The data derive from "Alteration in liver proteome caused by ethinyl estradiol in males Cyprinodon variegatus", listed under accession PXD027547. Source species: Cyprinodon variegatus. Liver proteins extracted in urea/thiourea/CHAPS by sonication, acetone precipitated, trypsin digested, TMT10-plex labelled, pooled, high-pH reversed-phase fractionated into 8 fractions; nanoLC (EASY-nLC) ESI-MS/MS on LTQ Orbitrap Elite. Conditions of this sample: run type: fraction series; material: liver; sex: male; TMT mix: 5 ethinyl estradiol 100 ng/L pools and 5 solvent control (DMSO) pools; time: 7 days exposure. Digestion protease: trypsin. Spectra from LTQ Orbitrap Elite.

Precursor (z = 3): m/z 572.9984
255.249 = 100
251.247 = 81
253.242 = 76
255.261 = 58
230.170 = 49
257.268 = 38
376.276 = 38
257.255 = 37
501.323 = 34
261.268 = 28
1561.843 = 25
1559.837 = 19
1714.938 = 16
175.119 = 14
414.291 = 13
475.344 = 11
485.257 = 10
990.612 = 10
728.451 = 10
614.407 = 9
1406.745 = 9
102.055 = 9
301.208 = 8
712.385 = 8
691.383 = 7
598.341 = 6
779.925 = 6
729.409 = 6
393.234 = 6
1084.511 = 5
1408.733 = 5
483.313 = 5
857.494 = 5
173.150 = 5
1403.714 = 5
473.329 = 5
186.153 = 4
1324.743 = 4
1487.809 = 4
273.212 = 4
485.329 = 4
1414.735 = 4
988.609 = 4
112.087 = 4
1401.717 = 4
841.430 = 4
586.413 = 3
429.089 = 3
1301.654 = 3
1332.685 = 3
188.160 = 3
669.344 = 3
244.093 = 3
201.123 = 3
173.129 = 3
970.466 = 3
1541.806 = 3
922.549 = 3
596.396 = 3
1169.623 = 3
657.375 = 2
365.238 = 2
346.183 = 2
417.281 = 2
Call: [+229.1629]-YFEK[+229.1629]GEEK[+229.1629] (confidence 90%)
PTMs: a TMT 6/10/11-plex tag on the N-terminus, a TMT 6/10/11-plex tag on K4 and a TMT 6/10/11-plex tag on K8 | Molecular formula: C71[13C]12H128N13[15N]3O22 | Calculated mass: 1715.9703 Da | Explained intensity: 14% | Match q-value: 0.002
Ions assigned: 102.055 is Imm-E | 230.170 is intact tag | 365.238 is a1 | 376.276 is y1 | 393.234 is b1 | 669.344 is b3 | 691.383 is y4 | 1324.743 is y7